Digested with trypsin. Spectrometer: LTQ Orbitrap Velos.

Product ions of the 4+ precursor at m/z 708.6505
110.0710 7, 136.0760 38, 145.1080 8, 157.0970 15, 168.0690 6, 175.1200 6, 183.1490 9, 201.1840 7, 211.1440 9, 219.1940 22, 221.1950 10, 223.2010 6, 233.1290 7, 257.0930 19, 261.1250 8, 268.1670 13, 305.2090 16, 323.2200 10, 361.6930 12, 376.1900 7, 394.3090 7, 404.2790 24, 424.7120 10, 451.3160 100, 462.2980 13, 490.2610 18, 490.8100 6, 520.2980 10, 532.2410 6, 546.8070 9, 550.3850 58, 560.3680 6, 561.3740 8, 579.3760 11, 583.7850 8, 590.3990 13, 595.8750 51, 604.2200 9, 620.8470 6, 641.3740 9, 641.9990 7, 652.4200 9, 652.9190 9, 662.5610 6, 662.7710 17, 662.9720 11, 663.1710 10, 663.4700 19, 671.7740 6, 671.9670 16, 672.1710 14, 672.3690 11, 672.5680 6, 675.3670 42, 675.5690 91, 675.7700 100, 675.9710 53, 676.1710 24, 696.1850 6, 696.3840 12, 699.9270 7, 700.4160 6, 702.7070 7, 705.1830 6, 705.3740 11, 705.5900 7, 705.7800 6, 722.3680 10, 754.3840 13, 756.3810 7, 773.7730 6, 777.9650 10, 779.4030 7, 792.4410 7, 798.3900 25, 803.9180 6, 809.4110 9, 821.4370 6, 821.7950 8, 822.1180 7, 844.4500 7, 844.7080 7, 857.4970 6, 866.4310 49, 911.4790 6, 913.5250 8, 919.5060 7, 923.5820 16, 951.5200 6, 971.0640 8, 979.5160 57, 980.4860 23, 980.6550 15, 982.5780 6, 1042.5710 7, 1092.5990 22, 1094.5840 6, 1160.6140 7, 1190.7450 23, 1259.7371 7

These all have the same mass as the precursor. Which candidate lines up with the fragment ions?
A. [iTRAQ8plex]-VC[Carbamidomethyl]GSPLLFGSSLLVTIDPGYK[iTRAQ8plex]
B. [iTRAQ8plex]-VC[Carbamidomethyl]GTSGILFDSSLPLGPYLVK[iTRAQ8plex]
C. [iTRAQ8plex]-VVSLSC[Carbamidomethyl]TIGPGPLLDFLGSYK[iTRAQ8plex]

B; [iTRAQ8plex]-VC[Carbamidomethyl]GTSGILFDSSLPLGPYLVK[iTRAQ8plex].

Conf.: very strong
Assignments:
mz,ion
451.3160,y1
550.3850,y2
663.4700,y3
923.5820,y5
462.2980,y5++
490.8100,y6++
1190.7450,y8
595.8750,y8++
652.4200,y9++
404.2790,b1
722.3680,b4
809.4110,b5
866.4310,b6
979.5160,b7
1092.5990,b8
951.5200,a7
268.1670,int(PLG)
136.0760,immonium Y
652.9190,y9++ M+1